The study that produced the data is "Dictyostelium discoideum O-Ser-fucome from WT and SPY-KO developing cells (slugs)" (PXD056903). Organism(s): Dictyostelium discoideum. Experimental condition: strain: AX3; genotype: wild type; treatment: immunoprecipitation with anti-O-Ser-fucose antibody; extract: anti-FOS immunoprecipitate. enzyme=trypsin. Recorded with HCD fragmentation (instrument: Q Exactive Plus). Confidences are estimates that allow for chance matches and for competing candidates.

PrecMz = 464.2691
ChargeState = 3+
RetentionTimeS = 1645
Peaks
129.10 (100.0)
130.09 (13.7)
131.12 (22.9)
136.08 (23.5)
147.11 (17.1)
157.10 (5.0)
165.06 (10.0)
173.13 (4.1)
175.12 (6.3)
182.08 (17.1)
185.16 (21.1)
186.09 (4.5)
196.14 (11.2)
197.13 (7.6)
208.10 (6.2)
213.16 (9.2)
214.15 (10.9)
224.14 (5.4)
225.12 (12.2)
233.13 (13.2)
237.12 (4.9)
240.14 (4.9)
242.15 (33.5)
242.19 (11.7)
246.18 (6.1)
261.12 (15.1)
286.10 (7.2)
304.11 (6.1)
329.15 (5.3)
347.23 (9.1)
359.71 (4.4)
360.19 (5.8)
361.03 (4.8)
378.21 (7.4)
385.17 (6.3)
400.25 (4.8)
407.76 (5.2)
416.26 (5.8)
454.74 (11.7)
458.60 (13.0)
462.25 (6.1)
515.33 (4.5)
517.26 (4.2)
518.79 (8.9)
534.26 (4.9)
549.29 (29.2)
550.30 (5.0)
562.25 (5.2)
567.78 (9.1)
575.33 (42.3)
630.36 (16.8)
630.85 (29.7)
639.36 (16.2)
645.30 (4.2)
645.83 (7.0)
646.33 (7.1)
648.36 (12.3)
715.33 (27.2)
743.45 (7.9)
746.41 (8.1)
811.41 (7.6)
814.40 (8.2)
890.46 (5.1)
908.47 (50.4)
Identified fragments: 129.10 is y1-H2O | 130.09 is y1-NH3 | 136.08 is immonium Y | 147.11 is y1 | 214.15 is a2 | 224.14 is b2-H2O | 225.12 is b2-NH3 | 233.13 is int(PY-CO) | 242.15 is b2 | 242.19 is int(IK) | 246.18 is y2 | 261.12 is int(PY) | 286.10 is int(SDT-H2O) | 304.11 is int(SDT) | 347.23 is y3 | 360.19 is int(PYV) | 454.74 is y8²⁺ | 458.60 is precursor-NH3³⁺ | 462.25 is y4 | 518.79 is y9²⁺ | 549.29 is y5 | 562.25 is int(PYVSD) | 575.33 is y10²⁺ | 630.85 is y11-NH3²⁺ | 639.36 is y11²⁺ | 648.36 is y6 | 743.45 is b6 | 811.41 is y7 | 890.46 is y8-H2O | 908.47 is y8
Plausible peptides:
1. LQIKPYVSDTVK (confidence 99%)
Modified residues: none
Molecular formula: C64H107N15O19
Monoisotopic mass: 1389.7868 Da
Error: -0.9 ppm
Intensity explained: 65%
Bonds covered: 11 of 11
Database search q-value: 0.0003
Species: Dictyostelium discoideum
Order not fixed by the main ion series: none